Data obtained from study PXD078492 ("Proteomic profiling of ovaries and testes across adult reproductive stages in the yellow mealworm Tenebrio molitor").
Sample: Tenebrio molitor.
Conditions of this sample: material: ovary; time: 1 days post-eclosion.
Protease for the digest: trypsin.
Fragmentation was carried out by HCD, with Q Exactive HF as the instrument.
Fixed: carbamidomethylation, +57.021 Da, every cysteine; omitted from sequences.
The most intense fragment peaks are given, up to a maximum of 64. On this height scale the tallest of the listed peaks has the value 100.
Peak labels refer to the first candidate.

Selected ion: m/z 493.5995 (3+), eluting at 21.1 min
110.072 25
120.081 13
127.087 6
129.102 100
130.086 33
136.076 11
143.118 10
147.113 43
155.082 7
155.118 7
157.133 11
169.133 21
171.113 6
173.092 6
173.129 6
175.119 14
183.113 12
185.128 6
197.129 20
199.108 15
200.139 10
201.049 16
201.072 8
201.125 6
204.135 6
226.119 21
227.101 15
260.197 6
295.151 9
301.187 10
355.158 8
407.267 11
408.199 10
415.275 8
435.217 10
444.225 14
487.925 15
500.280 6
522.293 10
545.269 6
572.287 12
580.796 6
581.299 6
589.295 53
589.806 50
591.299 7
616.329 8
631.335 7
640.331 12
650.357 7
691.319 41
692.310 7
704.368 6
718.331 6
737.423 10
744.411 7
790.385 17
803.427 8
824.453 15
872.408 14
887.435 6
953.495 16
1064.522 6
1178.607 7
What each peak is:
y1: 147.11
y2: 260.20
y3: 407.27
y3²⁺: 204.14
y4: 522.29
y6: 737.42
y7: 824.45
y8: 953.50
y10: 1178.61
y10²⁺: 589.81
y11²⁺: 640.33
b2: 200.14
b3: 301.19
y1-H2O: 129.10
y1-NH3: 130.09
y9-NH3: 1064.52
y10-H2O²⁺: 580.80
y10-NH3²⁺: 581.30
b2-NH3: 183.11
prec-NH3³⁺: 487.93
imm(F): 120.08
Rank 1: KATPQESSKDFLK (0.99)
Modifications: none | Calculated monoisotopic mass: 1477.7777 Da | Error: -0.7 ppm | Backbone bonds with an ion: 9 of 12 | Precursor neutral mass: 1477.777 Da | Residues whose order the peaks leave open: K1-A2, P4-Q5, S8-K9